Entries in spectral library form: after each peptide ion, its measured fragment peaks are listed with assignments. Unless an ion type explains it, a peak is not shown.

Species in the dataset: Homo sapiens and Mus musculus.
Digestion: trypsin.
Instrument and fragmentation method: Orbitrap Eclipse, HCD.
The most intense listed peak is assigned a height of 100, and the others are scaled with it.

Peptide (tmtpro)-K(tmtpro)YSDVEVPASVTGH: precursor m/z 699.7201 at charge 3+
141.102	6	int(PA-CO)
156.077	84	y(1)+
169.097	12	int(PA)
195.088	12	y(2)-H2O+
213.098	45	y(2)+
238.119	16	int(PAS-H2O)
256.130	14	int(PAS)
296.136	4	y(3)-H2O+
305.215	5	tag ion
314.146	28	y(3)+
369.262	4	b(1)++
413.215	4	y(4)+
500.247	5	y(5)+
551.824	44	b(4)++
601.358	17	b(5)++
665.879	100	b(6)++
668.337	12	y(7)+
715.414	43	b(7)++
737.517	4	b(1)+
1102.639	7	b(4)+
1330.749	15	b(6)+
1429.819	6	b(7)+
Confidence: confident

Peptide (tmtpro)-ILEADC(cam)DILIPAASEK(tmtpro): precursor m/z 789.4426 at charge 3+
141.102	9	int(PA-CO)
169.097	14	int(PA)
187.071	5	int(AD)
240.134	8	int(PAA)
276.065	13	int(DC(cam))
305.214	21	tag ion
390.304	7	a(1)+
391.092	7	int(DC(cam)D)
418.299	26	b(1)+
451.320	33	y(1)+
453.765	6	y(6)++
531.383	32	b(2)+
580.363	10	y(2)+
660.425	50	b(3)+
667.394	22	y(3)+
731.462	31	b(4)+
738.431	19	y(4)+
809.468	10	y(5)+
846.489	36	b(5)+
906.521	59	y(6)+
1121.546	100	b(7)+
1234.630	21	b(8)+
1347.716	12	b(9)+
Confidence: confident